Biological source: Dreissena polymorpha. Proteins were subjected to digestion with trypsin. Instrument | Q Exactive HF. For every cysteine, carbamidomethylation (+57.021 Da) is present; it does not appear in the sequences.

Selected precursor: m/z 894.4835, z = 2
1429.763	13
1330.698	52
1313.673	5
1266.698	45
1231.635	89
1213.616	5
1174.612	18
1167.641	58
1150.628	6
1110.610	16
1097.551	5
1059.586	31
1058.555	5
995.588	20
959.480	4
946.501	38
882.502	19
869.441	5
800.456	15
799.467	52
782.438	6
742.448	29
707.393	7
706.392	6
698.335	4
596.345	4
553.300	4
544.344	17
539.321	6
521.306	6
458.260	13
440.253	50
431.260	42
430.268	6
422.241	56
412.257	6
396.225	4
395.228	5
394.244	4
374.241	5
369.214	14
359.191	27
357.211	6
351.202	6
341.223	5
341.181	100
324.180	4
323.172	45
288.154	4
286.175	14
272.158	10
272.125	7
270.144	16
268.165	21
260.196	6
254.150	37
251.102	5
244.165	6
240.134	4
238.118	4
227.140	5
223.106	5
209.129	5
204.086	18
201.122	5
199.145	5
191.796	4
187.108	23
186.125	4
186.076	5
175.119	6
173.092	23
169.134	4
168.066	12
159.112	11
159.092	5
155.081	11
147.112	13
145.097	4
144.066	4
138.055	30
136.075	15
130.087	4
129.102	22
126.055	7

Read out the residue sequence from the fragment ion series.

The neutral mass calculated from the precursor m/z 894.4835 and charge 2+ is 1786.952 Da.

y ladder (C-terminus first), start = water + proton (19.018):
y1 147.112: +128.094 = K
y2 260.196: +113.084 = L/I
y3 374.241: +114.045 = N
y4 431.260: +57.019 = G
y5 544.344: +113.084 = L/I
y7 742.448: +198.104 = maybe P + T; order not shown
y8 799.467: +57.019 = G
y9 946.501: +147.034 = M(+15.99)
y10 1059.586: +113.085 = L/I
y11 1174.612: +115.026 = D
y12 1231.635: +57.023 = G
y13 1330.698: +99.063 = V
y14 1429.763: +99.065 = V
Beyond the last y ion, up to the whole peptide (MH+): 358.20 = an unassigned stretch

The b series goes from the N-terminus, and its starting value is a proton (1.007):
b2 173.092: +172.085 = maybe A + T; order not shown
b3 272.158: +99.066 = V
b4 359.191: +87.033 = S
b5 458.260: +99.069 = V

Partial sequence: [172.085 Da]VSVVGDLM(ox)G[198.104 Da]LGNLK. Leu and Ile weigh the same, so both are written L.

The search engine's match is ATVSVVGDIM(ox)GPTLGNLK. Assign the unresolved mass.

Gap 172.085 -> AT (172.085)
Gap 198.104 -> PT (198.100)
Its calculated mass is 1786.950 Da, and the precursor gives 1786.952.

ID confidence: 99%
Matched peaks: 147.112: y1 +K; 260.196: y2 +L; 374.241: y3 +N; 431.260: y4 +G; 544.344: y5 +L; 742.448: y7 +PT; 799.467: y8 +G; 946.501: y9 +M(ox); 1059.586: y10 +I; 1174.612: y11 +D; 1231.635: y12 +G; 1330.698: y13 +V; 1429.763: y14 +V; 173.092: b2 +AT; 272.158: b3 +V; 359.191: b4 +S; 458.260: b5 +V; 129.102: y1-H2O; 130.087: y1-NH3; 357.211: y3-NH3; 782.438: y8-NH3; 882.502: y9-CH4SO; 995.588: y10-CH4SO; 1110.610: y11-CH4SO; 1167.641: y12-CH4SO; 1213.616: y12-H2O; 1266.698: y13-CH4SO; 1313.673: y13-NH3; 706.392: y14-H2O(2+); 155.081: b2-H2O; 254.150: b3-H2O; 341.181: b4-H2O; 440.253: b5-H2O; 539.321: b6-H2O; 596.345: b7-H2O; 145.097: a2; 244.165: a3; 430.268: a5; 159.112: internal VS-CO; 187.108: internal VS; 199.145: internal VV; 201.122: internal TV; 268.165: internal VSV-H2O; 270.144: internal TVS-H2O; 272.125: internal VGD; 286.175: internal VSV; 288.154: internal TVS; 369.214: internal GPTL